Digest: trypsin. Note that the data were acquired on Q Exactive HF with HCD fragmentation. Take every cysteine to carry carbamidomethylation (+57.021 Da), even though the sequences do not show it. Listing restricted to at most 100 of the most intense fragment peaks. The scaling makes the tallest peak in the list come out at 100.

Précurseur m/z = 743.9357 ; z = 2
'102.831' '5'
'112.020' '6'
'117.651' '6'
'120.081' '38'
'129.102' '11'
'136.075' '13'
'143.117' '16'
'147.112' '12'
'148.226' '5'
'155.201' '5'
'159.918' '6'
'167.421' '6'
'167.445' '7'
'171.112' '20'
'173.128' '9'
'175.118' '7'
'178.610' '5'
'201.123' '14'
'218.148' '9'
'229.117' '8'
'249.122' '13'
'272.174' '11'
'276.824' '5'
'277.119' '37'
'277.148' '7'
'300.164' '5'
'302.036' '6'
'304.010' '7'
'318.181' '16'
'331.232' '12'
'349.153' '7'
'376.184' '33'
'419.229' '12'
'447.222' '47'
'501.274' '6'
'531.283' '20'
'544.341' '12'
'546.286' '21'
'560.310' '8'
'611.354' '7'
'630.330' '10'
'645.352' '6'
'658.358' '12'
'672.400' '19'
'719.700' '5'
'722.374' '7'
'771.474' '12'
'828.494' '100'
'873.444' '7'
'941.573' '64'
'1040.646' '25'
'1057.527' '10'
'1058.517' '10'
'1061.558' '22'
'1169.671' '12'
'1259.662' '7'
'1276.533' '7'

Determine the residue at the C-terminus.
Lysine [K].

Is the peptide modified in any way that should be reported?
Negative.

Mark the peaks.
147.112 y1; 218.148 y2; 331.232 y3; 544.341 y5; 672.400 y6; 771.474 y7; 828.494 y8; 941.573 y9; 1040.646 y10; 1169.671 y11; 171.112 b2; 318.181 b3; 447.222 b4; 546.286 b5; 129.102 y1-18; 201.123 y2-17; 300.164 b3-18; 143.117 a2; 419.229 a4; 229.117 internal-EV; 249.122 internal-FE-28; 277.119 internal-FE; 376.184 internal-VFE; 120.081 Imm-F

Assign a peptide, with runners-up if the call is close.
AVFEVLGVQNVLAK
Confidence: 99%

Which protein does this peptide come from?
Small ribosomal subunit protein uS5 (rpsE, A0A9E4NIQ9, Candidatus Thiodiazotropha), residues 115 to 128.

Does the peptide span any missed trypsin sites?
It has none.

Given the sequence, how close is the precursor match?
Theoretical m/z = 743.9350, thus error = +0.9 ppm.